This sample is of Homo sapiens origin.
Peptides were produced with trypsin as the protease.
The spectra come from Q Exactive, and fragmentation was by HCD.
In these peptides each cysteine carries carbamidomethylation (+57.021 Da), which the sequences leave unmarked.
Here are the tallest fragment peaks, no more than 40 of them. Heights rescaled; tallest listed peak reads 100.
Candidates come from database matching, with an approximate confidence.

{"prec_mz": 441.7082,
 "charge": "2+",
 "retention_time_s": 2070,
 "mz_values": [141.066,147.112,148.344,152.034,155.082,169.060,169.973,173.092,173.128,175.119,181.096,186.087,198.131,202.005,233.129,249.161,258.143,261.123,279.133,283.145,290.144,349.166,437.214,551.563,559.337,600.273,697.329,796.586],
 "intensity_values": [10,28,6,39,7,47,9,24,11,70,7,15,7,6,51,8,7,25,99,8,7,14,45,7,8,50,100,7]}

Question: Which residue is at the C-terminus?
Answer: The residue is arginine (R).

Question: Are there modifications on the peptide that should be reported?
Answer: No, nothing to report.

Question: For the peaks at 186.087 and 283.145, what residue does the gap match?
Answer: Delta = 97.058; match: proline (P) (residue mass 97.053).

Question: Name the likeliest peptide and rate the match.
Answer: GQPYFDR (almost certain)

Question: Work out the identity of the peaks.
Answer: 697.329 -> y5, 175.119 -> y1, 233.129 -> internal PY-CO, 600.273 -> y4, 169.060 -> b2-NH3, 437.214 -> y3, 261.123 -> internal PY, 186.087 -> b2, 349.166 -> y5^2+, 283.145 -> b3, 290.144 -> y2

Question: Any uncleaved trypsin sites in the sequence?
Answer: It has none.

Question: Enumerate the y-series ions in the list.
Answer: y1, y2, y3, y4 and y5.